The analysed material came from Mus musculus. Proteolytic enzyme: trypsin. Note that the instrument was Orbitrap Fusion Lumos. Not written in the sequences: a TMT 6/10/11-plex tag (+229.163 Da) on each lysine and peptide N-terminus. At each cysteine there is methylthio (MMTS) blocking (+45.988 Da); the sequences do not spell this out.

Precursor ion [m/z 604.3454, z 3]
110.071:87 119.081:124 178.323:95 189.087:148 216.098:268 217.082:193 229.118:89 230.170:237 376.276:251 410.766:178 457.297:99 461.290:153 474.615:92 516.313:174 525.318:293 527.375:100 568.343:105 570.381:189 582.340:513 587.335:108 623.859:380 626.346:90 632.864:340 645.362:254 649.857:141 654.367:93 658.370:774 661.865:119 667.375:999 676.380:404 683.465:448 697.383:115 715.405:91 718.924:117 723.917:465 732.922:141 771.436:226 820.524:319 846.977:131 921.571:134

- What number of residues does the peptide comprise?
  14 residues long.

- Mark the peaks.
  110.07 -> imm. H, 189.09 -> int TS, 216.10 -> y_2-H2O, 217.08 -> y_2-NH3, 230.17 -> tag ion, 410.77 -> b_5(2+), 457.30 -> b_2, 461.29 -> b_6(2+), 516.31 -> b_7-H2O(2+), 525.32 -> b_7(2+), 570.38 -> b_3, 582.34 -> b_8(2+), 623.86 -> b_9-H2O(2+), 632.86 -> b_9(2+), 667.38 -> b_10-H2O(2+), 676.38 -> b_10(2+), 683.47 -> b_4, 723.92 -> b_11-H2O(2+), 732.92 -> b_11(2+), 820.52 -> b_5, 921.57 -> b_6

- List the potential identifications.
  {"VQLLHTQNTSLINT": 0.99}

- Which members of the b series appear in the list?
  b2, b3, b4, b5, b6, b7, b8, b9, b10 and b11.